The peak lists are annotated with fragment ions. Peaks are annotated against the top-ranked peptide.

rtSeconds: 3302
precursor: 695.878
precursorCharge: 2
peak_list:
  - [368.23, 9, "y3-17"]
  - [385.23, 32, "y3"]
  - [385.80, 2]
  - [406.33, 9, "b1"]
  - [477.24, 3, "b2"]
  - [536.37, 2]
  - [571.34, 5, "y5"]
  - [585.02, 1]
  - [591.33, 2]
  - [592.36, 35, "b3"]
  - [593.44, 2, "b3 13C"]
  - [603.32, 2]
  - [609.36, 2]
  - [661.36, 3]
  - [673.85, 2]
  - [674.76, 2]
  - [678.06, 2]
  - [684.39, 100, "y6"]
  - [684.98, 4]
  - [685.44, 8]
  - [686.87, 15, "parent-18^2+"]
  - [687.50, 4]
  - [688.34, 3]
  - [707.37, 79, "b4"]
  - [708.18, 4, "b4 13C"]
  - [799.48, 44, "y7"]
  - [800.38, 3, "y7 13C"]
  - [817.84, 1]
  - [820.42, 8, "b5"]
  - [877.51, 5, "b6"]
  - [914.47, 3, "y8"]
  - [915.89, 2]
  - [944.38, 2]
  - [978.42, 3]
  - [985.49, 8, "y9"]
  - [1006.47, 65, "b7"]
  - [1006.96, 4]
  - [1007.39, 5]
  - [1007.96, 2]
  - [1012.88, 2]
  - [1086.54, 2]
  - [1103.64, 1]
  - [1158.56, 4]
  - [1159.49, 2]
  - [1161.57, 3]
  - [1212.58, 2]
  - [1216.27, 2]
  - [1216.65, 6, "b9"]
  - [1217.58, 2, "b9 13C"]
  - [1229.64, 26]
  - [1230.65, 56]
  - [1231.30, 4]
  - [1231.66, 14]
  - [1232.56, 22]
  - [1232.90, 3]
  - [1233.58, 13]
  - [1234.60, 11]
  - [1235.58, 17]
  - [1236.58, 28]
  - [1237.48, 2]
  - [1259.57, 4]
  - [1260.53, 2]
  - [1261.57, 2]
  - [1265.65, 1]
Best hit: [TMTpro]-TADDLGEPLR
Confidence: 99%
PTMs: a TMTpro tag on the N-terminus
Share of listed intensity explained: 61%
Protein's organism: Streptomyces formicae
Order not fixed by the main ion series: P8-L9

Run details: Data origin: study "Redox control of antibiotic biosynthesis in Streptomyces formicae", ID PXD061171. Biological source: Streptomyces formicae. Sample details: material: whole-cell biomass; medium: SFM agar; time: 5 days growth. The enzyme used for digestion was trypsin. Note that the data were acquired on Orbitrap Eclipse with CID fragmentation. The fragment scans are low resolution (about ±0.5 m/z).